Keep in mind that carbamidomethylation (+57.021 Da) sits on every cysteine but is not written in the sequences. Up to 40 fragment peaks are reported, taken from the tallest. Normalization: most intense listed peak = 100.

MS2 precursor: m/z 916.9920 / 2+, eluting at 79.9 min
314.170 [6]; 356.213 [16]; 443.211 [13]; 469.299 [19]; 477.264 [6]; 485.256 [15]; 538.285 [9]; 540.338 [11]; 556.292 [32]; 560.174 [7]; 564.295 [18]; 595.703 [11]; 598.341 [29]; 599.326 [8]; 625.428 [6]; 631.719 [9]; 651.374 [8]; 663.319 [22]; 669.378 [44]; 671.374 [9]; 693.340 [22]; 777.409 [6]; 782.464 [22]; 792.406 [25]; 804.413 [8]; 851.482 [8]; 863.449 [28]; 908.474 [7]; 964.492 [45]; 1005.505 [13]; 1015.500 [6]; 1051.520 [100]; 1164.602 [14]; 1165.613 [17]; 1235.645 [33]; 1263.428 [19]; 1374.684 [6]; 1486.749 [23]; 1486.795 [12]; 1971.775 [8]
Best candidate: LLELEALSTAVESTGTAK
Posterior probability: 99%
Other contenders: none
Modifications: none | Elemental formula: C79H137N19O30 | Monoisotopic mass: 1831.9779 Da | Precursor mass error: -4.6 ppm | Share of listed intensity explained: 69% | Cleavages seen: 11 of 17 | Observed mass: 1831.969 Da
Fragment ions: 314.170 int. LEA | 356.213 b(3) | 443.211 int. ELEA | 469.299 b(4) | 477.264 y(5) | 485.256 int. LELE | 564.295 y(6) | 598.341 b(5) | 651.374 b(6)-H2O | 669.378 b(6) | 693.340 y(7) | 782.464 b(7) | 792.406 y(8) | 851.482 b(8)-H2O | 863.449 y(9) | 908.474 precursor-NH3(2+) | 964.492 y(10) | 1051.520 y(11) | 1164.602 y(12) | 1165.613 y(12) 13C | 1235.645 y(13)

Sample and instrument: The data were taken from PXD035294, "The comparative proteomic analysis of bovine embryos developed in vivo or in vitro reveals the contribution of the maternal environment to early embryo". The specimen is from Bos taurus. The study compares the proteome of bovine embryos developed in vivo (recovered from superovulated, inseminated donors) with embryos produced in vitro, to assess the maternal contribution to early development. Pools of 4 grade-1 embryos at five stages (4-6 cell, 8-12 cell, morula, compact morula, blastocyst) were analysed by label-free quantitative nanoLC-MS/MS, with 3-4 pools per origin and stage. Digestion of the proteins employed trypsin. The experiment used timsTOF as its mass spectrometer.